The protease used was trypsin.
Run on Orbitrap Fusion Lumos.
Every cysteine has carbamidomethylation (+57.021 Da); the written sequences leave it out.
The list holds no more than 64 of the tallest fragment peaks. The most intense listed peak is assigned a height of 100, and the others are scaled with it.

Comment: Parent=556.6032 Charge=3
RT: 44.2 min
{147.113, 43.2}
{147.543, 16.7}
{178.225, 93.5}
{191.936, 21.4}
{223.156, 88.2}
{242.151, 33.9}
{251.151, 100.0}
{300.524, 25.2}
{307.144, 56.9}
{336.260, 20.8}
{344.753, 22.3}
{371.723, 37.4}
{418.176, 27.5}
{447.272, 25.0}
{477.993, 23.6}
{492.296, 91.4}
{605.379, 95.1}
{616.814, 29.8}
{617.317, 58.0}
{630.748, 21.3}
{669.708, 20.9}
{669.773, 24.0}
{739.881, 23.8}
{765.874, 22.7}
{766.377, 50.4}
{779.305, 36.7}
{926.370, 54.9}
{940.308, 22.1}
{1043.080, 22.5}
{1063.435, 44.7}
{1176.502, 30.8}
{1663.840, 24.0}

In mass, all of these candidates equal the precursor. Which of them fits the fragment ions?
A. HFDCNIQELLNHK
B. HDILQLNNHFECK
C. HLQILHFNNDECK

C

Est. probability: 99%
Peak assignments: y1 = 147.11 | a2 = 223.16 | LQ internal = 242.15 | b2 = 251.15 | y2 = 307.14 | b6++ = 371.72 | y3-H2O = 418.18 | b4 = 492.30 | b5 = 605.38 | b10++ = 616.81 | y12++ = 765.87 | y6 = 779.31 | y7 = 926.37 | y8 = 1063.44